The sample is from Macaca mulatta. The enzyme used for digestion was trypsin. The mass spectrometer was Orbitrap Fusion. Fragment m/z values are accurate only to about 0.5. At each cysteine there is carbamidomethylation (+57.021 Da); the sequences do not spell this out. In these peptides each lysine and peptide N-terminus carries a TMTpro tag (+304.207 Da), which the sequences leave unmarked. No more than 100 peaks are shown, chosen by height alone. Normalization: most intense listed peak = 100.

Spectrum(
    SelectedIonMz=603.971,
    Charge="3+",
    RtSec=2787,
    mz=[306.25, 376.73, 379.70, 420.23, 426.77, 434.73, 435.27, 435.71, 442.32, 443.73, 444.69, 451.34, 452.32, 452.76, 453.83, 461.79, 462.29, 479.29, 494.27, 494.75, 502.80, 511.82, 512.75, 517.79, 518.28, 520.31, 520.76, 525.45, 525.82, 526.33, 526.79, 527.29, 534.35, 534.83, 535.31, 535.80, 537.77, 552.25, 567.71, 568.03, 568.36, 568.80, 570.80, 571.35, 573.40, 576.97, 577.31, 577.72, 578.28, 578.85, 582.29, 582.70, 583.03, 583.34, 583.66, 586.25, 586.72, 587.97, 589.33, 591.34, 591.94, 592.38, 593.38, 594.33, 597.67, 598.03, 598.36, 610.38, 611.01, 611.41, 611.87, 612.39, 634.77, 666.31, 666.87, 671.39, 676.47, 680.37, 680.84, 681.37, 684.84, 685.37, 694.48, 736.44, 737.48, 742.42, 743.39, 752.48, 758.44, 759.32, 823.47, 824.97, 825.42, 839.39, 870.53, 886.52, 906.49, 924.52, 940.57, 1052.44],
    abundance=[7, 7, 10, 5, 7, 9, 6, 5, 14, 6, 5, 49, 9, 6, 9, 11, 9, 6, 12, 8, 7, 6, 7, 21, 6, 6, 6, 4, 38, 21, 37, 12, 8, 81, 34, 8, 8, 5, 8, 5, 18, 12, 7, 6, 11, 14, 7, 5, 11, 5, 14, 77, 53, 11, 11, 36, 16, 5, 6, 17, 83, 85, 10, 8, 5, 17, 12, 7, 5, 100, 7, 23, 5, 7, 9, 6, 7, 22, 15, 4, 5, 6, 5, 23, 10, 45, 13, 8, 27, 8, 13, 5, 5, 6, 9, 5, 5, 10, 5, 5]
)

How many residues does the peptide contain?
It has 9 residues.

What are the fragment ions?
451.34 y1, 611.41 y2, 758.44 y3, 379.70 y3^2+, 886.52 y4, 443.73 y4^2+, 494.27 y5^2+, 537.77 y6^2+, 684.84 y8^2+, 442.32 b1, 573.40 b2, 736.44 b3, 823.47 b4, 924.52 b5, 680.37 b8^2+, 906.49 b5-H2O, 453.83 b5-H2O^2+, 517.79 b6-H2O^2+, 591.34 b7-H2O^2+, 598.03 parent-H2O^3+, 452.32 y1 iso1, 737.48 b3 iso1, 759.32 y3 iso1

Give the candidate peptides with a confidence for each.
1. HMYSTQM(ox)CK [0.95]